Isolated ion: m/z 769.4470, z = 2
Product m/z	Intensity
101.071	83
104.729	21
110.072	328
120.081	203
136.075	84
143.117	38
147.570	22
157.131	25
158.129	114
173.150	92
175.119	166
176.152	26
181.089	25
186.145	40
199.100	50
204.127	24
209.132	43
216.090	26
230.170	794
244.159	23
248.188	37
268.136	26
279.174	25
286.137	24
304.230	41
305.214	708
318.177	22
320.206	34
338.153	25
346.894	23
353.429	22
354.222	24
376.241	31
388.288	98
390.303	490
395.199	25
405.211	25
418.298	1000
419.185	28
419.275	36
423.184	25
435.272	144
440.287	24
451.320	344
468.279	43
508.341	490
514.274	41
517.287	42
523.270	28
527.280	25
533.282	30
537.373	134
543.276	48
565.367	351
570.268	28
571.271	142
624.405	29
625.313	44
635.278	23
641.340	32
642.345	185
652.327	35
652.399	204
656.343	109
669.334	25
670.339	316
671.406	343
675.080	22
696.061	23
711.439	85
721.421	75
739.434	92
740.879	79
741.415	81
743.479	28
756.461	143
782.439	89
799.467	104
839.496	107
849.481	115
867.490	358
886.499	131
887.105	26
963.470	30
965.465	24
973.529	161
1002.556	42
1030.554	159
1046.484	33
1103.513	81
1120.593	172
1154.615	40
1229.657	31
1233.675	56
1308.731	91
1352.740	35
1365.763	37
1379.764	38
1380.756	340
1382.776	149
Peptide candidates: {"[+304.2071]-LFSSQYGK[+304.2071]": "99%"}
Calculated mass: 1536.8797 Da | Precursor mass error: -0.2 ppm | Explained intensity: 54% | Bond coverage: 7 of 7 | Order not fixed by the main ion series: none
Peak identities: 451.320 is y1+ | 508.341 is y2+ | 671.406 is y3+ | 799.467 is y4+ | 886.499 is y5+ | 973.529 is y6+ | 1120.593 is y7+ | 418.298 is b1+ | 565.367 is b2+ | 652.399 is b3+ | 739.434 is b4+ | 867.490 is b5+ | 1030.554 is b6+ | 782.439 is y4-NH3+ | 721.421 is b4-H2O+ | 849.481 is b5-H2O+ | 390.303 is a1+ | 537.373 is a2+ | 624.405 is a3+ | 711.439 is a4+ | 839.496 is a5+ | 1002.556 is a6+ | 101.071 is imm(Q) | 120.081 is imm(F) | 136.075 is imm(Y) | 305.214 is cleaved tag

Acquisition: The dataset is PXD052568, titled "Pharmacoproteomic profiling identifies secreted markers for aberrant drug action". The specimen is from Homo sapiens. Experimental condition: strain: HepaRG. Proteins were digested with trypsin.